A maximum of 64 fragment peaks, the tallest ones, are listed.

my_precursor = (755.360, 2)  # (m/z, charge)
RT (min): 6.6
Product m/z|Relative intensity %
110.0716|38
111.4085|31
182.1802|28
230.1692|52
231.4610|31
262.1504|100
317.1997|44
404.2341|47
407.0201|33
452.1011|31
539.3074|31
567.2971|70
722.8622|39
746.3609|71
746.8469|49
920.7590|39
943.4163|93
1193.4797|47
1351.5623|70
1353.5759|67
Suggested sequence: [TMT6plex]-SSYPSSGHSESR
ID confidence: high
PTMs: a TMT 6/10/11-plex tag on the N-terminus
Elemental formula: C59[13C]4H97N18[15N]O24
Monoisotopic mass: 1508.7058 Da
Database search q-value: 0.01
Source protein: HMG-box containing 4 (HMGXB4, A0A8V0YTE7)
Taxon: Gallus gallus
Observed mass: 1508.705 Da
Order taken from the database: P4-E10, S11-R12
Explained peaks: y2 = 262.1504 | y9 = 943.4163 | b1 = 317.1997 | b2 = 404.2341 | b3 = 567.2971 | a3 = 539.3074 | precursor-H2O^2 = 746.3609 | precursor-NH3^2 = 746.8469 | Imm-H = 110.0716 | whole tag = 230.1692

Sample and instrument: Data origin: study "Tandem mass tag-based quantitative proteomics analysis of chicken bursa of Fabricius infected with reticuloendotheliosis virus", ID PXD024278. The sample derives from Gallus gallus. The study examines how reticuloendotheliosis virus infection changes the proteome of the chicken bursa of Fabricius over time. Uninfected control chickens were compared with chickens 7, 14, 21 and 28 days after intraperitoneal infection, three chickens per group, using TMT labelling with all groups pooled in each multiplexed set. Recorded for this sample: strain: specific-pathogen-free chicken; material: bursa of Fabricius; fraction: 5. Digestion enzyme: trypsin. How were the spectra acquired? On Q Exactive Plus, using HCD.